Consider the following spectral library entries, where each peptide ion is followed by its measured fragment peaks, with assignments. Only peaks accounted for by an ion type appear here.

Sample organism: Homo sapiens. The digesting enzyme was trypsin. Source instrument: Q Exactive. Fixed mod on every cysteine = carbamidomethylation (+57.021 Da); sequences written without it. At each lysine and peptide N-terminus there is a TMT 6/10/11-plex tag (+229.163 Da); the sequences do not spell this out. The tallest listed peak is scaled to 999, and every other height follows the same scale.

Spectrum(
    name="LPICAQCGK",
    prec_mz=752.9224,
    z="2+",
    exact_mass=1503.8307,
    mz=[133.043, 230.170, 315.259, 343.254, 360.133, 371.174, 376.275, 433.297, 440.307, 442.211, 525.395, 553.390, 570.268, 593.327, 685.427, 703.373, 704.359, 713.418, 721.387, 792.423, 952.453, 1065.537, 1162.589],
    intensity=[35, 999, 229, 166, 32, 71, 37, 82, 32, 27, 16, 20, 13, 100, 18, 12, 39, 19, 51, 51, 61, 15, 58],
    label=["C(cam) immonium", "tag ion", "a1", "b1", "int CAQ", "int PIC", "y1", "y2", "b2", "int PICA", "a3", "b3", "int PICAQ", "y3", "a4", "y4-H2O", "y4-NH3", "b4", "y4", "y5", "y6", "y7", "y8"]
)
Assignment confidence: near certain

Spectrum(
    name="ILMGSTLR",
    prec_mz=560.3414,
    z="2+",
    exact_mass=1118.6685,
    mz=[104.053, 112.087, 158.093, 175.119, 215.139, 217.137, 228.098, 230.170, 245.131, 246.108, 271.177, 288.203, 302.154, 315.260, 343.255, 372.225, 456.339, 533.305, 551.336, 587.379, 644.400, 647.318, 664.345, 703.437, 713.422, 731.432, 759.424, 777.429, 804.484, 814.471, 832.480],
    intensity=[48, 41, 97, 430, 39, 33, 52, 999, 30, 25, 97, 57, 29, 226, 344, 32, 333, 85, 48, 154, 194, 39, 138, 96, 98, 259, 41, 301, 92, 139, 143],
    label=["M immonium", "R-NH3 immonium", "y1-NH3", "y1", "int TL", "int LM-CO", "int GST-H2O", "tag ion", "int LM", "int GST", "y2-NH3", "y2", "int LMG", "a1", "b1", "y3-NH3", "b2", "y5", "prec-H2O 2+", "b3", "b4", "y6-NH3", "y6", "a5", "b5-H2O", "b5", "y7-H2O", "y7", "a6", "b6-H2O", "b6"]
)
Assignment confidence: near certain

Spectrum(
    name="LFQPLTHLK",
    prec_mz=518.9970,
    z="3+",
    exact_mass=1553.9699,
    mz=[101.071, 110.072, 120.081, 183.149, 211.119, 211.143, 215.139, 221.104, 223.155, 230.170, 239.114, 251.150, 276.134, 294.182, 312.191, 315.260, 343.254, 352.198, 359.248, 364.238, 376.276, 462.329, 465.285, 489.360, 490.319, 590.387, 601.357, 618.381, 626.419, 709.453, 715.439, 727.466, 800.523, 811.490, 828.517, 840.543, 901.572, 911.559, 929.564, 937.607],
    intensity=[123, 771, 144, 88, 44, 32, 26, 22, 81, 342, 96, 76, 30, 38, 46, 97, 305, 31, 19, 16, 564, 50, 21, 681, 423, 152, 21, 999, 333, 22, 38, 161, 57, 13, 104, 28, 20, 45, 46, 35],
    label=["Q immonium", "H immonium", "F immonium", "int PL-CO", "int TH-CO", "int PL", "int LT", "int TH-H2O", "int HL-CO", "tag ion", "int TH", "int HL", "int FQ", "int PLT-H2O", "int PLT", "a1", "b1", "int LTH", "y1-NH3", "y4 2+", "y1", "a2", "int LTHL", "y2", "b2", "a3", "b3-NH3", "b3", "y3", "y4-H2O", "b4", "y4", "a5", "b5-NH3", "b5", "y5", "a6", "b6-H2O", "b6", "y6"]
)
Assignment confidence: near certain

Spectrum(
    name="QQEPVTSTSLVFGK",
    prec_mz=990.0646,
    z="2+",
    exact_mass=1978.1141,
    mz=[230.170, 298.176, 330.234, 358.229, 385.209, 433.297, 458.293, 486.288, 580.366, 587.335, 615.331, 679.433, 712.383, 783.457, 792.519, 811.449, 912.500, 999.534, 1067.638, 1100.581, 1187.621],
    intensity=[999, 60, 124, 334, 28, 135, 114, 258, 150, 147, 290, 75, 72, 45, 34, 80, 33, 35, 30, 41, 34],
    label=["tag ion", "int PVT", "a1", "b1", "int PVTS", "y2", "a2", "b2", "y3", "a3", "b3", "y4", "b4", "a5", "y5", "b5", "b6", "b7", "y8", "b8", "b9"]
)
Assignment confidence: near certain

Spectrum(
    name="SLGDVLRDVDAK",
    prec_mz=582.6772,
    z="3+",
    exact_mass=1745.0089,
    mz=[230.170, 289.207, 317.202, 376.276, 402.291, 430.286, 447.312, 458.257, 485.801, 487.309, 562.339, 602.334, 658.871, 661.407, 673.408, 701.403, 776.435, 814.486, 915.510, 1028.587, 1068.586, 1085.616, 1144.687, 1299.711, 1429.827],
    intensity=[583, 68, 124, 185, 51, 97, 609, 41, 53, 49, 249, 999, 51, 130, 56, 351, 157, 87, 82, 37, 78, 161, 445, 451, 61],
    label=["tag ion", "a1", "b1", "y1", "a2", "b2", "y2", "y6-NH3 2+", "b7 2+", "b3", "y3", "b4", "y10 2+", "y4", "a5", "b5", "y5", "b6", "y6-NH3", "y7-NH3", "b8-NH3", "b8", "y8", "b10", "y11"]
)
Assignment confidence: near certain

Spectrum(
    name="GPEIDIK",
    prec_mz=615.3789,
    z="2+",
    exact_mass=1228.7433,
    mz=[102.055, 199.108, 227.103, 230.170, 259.197, 287.192, 340.186, 376.276, 384.246, 455.214, 485.292, 489.360, 513.287, 586.375, 598.376, 604.387, 606.371, 626.371, 717.472, 741.398, 826.486, 846.515, 854.483, 943.567],
    intensity=[25, 37, 163, 869, 122, 308, 41, 547, 34, 109, 143, 770, 395, 22, 77, 284, 39, 176, 151, 999, 46, 31, 103, 228],
    label=["E immonium", "int PE-CO", "int PE", "tag ion", "a1", "b1", "int PEI", "y1", "b2", "int PEID", "a3", "y2", "b3", "y3-H2O", "a4", "y3", "prec-H2O 2+", "b4", "y4", "b5", "a6", "y5", "b6", "y6"]
)
Assignment confidence: near certain